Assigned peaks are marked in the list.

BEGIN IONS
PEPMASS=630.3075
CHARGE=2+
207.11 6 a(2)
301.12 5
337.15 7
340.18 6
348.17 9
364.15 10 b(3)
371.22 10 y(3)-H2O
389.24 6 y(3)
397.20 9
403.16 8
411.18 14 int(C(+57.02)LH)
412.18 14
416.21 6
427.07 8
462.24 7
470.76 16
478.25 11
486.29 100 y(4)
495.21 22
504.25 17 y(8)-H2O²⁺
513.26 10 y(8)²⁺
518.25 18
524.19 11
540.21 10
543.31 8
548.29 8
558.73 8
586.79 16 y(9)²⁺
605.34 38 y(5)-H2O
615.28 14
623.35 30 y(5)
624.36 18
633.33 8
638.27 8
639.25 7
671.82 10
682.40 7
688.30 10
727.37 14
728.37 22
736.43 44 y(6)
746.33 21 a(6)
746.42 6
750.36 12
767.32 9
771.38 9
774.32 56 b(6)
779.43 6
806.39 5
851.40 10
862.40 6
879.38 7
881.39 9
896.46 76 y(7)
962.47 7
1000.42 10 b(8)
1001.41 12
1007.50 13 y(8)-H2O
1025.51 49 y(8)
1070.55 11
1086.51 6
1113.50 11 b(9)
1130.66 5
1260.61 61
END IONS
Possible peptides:
1. SFEC(+57.02)LHPEIK [99%]
Modifications: carbamidomethylation on C4
Theoretical neutral mass: 1258.6016 Da
Cleavages seen: 9 of 9
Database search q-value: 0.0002
Protein match: Complement factor I (Cfi, Q61129)
Order not fixed by the main ion series: none

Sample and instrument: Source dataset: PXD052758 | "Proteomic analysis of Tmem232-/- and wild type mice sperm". The specimen is from Mus musculus. The sample: material: sperm from caudal epididymis; time: 8 weeks old; multiplexed genotypes: Tmem232 knockout and wild type. Digestion of the proteins employed trypsin. Tandem mass spectra were obtained on timsTOF Pro. Peaks come from MaxQuant's processed lists, in which most multiply charged fragments are given as 1+.